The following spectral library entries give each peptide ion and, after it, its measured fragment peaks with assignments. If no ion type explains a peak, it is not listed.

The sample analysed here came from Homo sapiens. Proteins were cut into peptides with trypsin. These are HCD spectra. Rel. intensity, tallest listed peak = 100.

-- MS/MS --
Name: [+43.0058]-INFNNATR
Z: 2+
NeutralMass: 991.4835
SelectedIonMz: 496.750
#m/z (Th)|Int. (%)|ion
129.102|100|a1+
836.402|52|y7+
722.359|31|y6+
575.289|29|y5+
175.119|26|y1+
120.081|23|immonium F
157.097|22|b1+
819.374|14|y7-NH3+
461.246|11|y4+
234.123|6|internal NF-CO
271.141|5|b2+
347.204|5|y3+
705.330|5|y6-NH3+
558.264|5|y5-NH3+
276.167|4|y2+
262.119|3|internal NF
158.093|3|y1-NH3+
Match confidence: 99%

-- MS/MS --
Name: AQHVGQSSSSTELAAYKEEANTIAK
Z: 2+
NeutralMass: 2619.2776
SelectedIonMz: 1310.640
#m/z (Th)|Int. (%)|ion
337.161|100|b3+
1211.104|91|y23++
1301.644|76|parent-H2O++
436.226|54|b4+
1003.524|39|y9+
621.305|38|b6+
1237.594|37|b24++
2185.038|36|y21+
1312.602|35|b13+
1383.644|34|b14+
1617.738|32|b16+
1199.511|30|b12+
1202.059|30|b23++
1166.583|28|y10+
1142.557|28|y22++
1308.665|26|y12+
746.397|26|y7+
1454.672|25|b15+
2000.004|21|y19+
110.071|16|immonium H
617.359|16|y6+
875.443|13|y8+
319.148|12|b3-H2O+
1093.015|12|y21++
1912.901|11|y18+
1145.523|11|b22++
708.334|10|b7+
1193.053|10|b23-H2O++
408.231|10|a4+
493.250|9|b5+
432.276|8|y4+
218.148|6|y2+
Match confidence: 99%

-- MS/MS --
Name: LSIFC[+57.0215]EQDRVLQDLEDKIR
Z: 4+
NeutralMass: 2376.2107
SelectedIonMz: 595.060
#m/z (Th)|Int. (%)|ion
958.976|100|y15++
173.128|86|a2+
1032.509|69|y16++
878.961|59|y14++
120.080|56|immonium F
201.123|45|b2+
814.439|40|y13++
416.297|40|y3+
660.366|33|y5+
888.476|31|y7+
773.449|31|y6+
692.897|26|y11++
175.119|25|y1+
233.164|21|internal IF-CO
950.463|20|y15-NH3++
531.323|20|y4+
639.653|18|y15+++
688.678|17|y16+++
308.106|16|internal FC[+57.0215]
1016.534|15|y8+
870.451|14|y14-H2O++ M+1
296.196|12|b3-H2O+
805.923|12|y13-NH3++
750.910|10|y12++ M+1
387.228|10|y6++
1023.997|9|y16-NH3++
750.411|9|y12++
999.510|8|y8-NH3+
949.966|8|y15-H2O++
133.043|7|immonium C(cam)
499.765|7|y8-H2O++
500.258|7|y8-NH3++
869.953|7|y14-H2O++
261.160|7|internal IF
288.203|7|y2+
262.086|7|internal C[+57.0215]E-CO
290.080|6|internal C[+57.0215]E
183.112|6|b2-H2O+
Match confidence: 99%

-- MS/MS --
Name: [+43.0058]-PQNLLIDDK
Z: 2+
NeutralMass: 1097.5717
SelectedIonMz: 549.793
#m/z (Th)|Int. (%)|ion
377.165|100|y3+
262.140|93|y2+
383.168|89|b3+
603.331|86|y5+
490.251|85|y4+
830.455|77|y7+
129.102|60|y1-H2O+
141.066|60|b1+
147.112|35|y1+
716.417|33|y6+
941.488|29|y8-NH3+
269.125|28|b2+
496.249|20|b4+
958.518|19|y8+
366.143|18|b3-NH3+
341.216|18|internal NLL
130.086|17|y1-NH3+
245.110|13|y2-NH3+
Match confidence: 99%

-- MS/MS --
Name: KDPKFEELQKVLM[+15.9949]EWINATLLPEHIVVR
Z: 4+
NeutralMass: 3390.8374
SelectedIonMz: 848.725
#m/z (Th)|Int. (%)|ion
425.253|100|y7++
962.584|57|y8+
244.131|42|b2+
1016.540|38|b16++ M+1
1150.105|32|b19-H2O++
226.120|30|b2-H2O+
1075.667|29|y9+
623.406|28|y5+
481.796|24|y8++
788.447|23|y26++++ M+2
1016.039|22|b16++
175.120|21|y1+
486.342|18|y4+
1361.794|17|y12+
788.192|17|y26++++ M+1
373.258|16|y3+
752.444|16|y6+
226.156|16|internal PK
159.092|16|immonium W
312.206|15|y5++
987.520|15|b8+
959.494|14|b15++
1206.640|14|b20-H2O++
787.940|14|y26++++
1176.718|14|y10+
671.874|13|b11++
227.103|13|b2-NH3+
745.401|13|b6+
874.440|11|b7+
1159.115|11|b19++
110.072|9|immonium H
969.522|9|b24+++
866.463|9|b14++
Match confidence: 99%